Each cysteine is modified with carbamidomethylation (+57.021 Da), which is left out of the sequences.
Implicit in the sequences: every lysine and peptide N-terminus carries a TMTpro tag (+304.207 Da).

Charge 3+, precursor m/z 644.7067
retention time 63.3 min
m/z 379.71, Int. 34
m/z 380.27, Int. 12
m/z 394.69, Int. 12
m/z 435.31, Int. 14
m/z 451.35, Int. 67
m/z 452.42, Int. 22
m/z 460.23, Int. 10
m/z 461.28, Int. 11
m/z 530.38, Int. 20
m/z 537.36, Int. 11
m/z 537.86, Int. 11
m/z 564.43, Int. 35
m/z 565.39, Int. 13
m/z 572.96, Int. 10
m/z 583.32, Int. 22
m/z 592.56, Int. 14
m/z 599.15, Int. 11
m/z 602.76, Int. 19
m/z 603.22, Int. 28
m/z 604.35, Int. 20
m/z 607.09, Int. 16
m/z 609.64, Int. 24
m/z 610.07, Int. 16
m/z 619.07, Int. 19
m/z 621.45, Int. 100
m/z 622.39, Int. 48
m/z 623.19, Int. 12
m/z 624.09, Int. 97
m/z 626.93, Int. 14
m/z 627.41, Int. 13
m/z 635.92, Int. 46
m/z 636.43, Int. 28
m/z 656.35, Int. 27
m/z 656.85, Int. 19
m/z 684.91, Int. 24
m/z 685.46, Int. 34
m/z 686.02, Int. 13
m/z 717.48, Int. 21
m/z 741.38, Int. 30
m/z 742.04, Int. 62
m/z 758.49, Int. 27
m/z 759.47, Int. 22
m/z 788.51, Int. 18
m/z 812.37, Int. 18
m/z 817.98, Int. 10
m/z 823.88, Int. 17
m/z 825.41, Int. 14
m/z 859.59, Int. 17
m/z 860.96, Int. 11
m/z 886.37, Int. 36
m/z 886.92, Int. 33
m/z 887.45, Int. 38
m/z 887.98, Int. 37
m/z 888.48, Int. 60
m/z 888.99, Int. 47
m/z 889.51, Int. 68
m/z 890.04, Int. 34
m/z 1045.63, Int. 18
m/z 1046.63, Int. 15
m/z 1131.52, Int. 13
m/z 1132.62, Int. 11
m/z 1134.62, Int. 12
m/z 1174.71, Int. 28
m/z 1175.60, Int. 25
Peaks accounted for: 451.35 -> y1 +K; 564.43 -> y2 +L; 621.45 -> y3 +G; 758.49 -> y4 +H; 887.45 -> y5 +E; 537.36 -> y7++ +GE; 572.96 -> y8++ +A; 717.48 -> b4; 788.51 -> b5 +A; 859.59 -> b6 +A; 1045.63 -> b8 +GE; 1174.71 -> b9 +E; 684.91 -> b11++ +HG; 741.38 -> b12++ +L; 452.42 -> y1 13C; 565.39 -> y2 13C; 622.39 -> y3 13C; 1175.60 -> b9 13C
Hits:
1) EAVLAAGEEHGLK: confident, 99%
Theoretical neutral mass: 1931.0973 Da; Precursor error: +0.5 ppm; Matched intensity: 33%; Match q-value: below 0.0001; Measured neutral mass: 1931.098 Da

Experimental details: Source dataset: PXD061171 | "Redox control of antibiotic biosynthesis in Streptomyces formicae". Sample source (organism): Streptomyces formicae. Sample details: material: whole-cell biomass; medium: SFM agar; time: 5 days growth. The peptides come from proteins digested with trypsin. Peptides were fragmented with CID and the spectra were recorded on Orbitrap Eclipse. Low-resolution MS/MS; allow 0.5 m/z on fragment masses.